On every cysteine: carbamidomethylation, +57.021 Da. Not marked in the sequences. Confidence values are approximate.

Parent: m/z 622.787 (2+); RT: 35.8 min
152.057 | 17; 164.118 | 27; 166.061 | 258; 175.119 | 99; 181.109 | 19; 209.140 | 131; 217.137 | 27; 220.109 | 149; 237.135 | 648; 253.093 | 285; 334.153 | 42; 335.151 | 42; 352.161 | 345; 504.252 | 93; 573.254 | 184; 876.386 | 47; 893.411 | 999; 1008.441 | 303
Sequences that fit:
1. VHDPYENTNR (very strong)
PTMs: none
Molecular formula: C52H77N17O19
Calculated monoisotopic mass: 1243.5582 Da
Intensity explained: 85%
Bond coverage: 5 of 9
Source protein: VacJ lipoprotein, putative (SPO3727, Q5LM37)
Residues: 36-45
Organism: Ruegeria pomeroyi
Measured neutral mass: 1243.559 Da
Identified fragments: 175.12 = y1, 209.14 = a2, 237.14 = b2, 253.09 = int HD, 334.15 = b3-H2O, 352.16 = b3, 504.25 = y4, 573.25 = y9 2+, 876.39 = y7-NH3, 893.41 = y7, 1008.44 = y8

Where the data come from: Organisms in this study: Alteromonas macleodii and Ruegeria pomeroyi DSS-3. Sample conditions: strain: DSS-3; material: cells; medium: acetate. Protease for the digest: trypsin. These spectra were measured on Orbitrap Fusion.